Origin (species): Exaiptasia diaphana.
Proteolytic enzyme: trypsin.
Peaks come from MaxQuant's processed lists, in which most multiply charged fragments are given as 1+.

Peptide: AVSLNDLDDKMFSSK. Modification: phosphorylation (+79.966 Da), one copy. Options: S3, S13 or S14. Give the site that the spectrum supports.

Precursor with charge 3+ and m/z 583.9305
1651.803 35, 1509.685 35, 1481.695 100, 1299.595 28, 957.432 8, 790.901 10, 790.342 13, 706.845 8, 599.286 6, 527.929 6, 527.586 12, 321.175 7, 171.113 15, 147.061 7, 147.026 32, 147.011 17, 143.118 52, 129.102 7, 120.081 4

The answer is S3, corresponding to AVS(+79.97)LNDLDDKMFSSK. Looking at y(12) 2+ at 706.845, y(8) at 957.432 and y(11) at 1299.595, the match is with S3, not with S13. Placement on S3 fits y(12) 2+ at 706.845, y(8) at 957.432 and y(11) at 1299.595; placement on S14 does not.

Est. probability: 99%
Identified fragments:
- 120.081: immonium F
- 129.102: y(1)-H2O
- 143.118: a(2)
- 171.113: b(2)
- 321.175: y(3)
- 599.286: y(5)
- 706.845: y(12) 2+
- 790.342: y(13) 2+
- 790.901: y(14)-H3PO4 2+
- 957.432: y(8)
- 1299.595: y(11)
- 1481.695: y(13)-H3PO4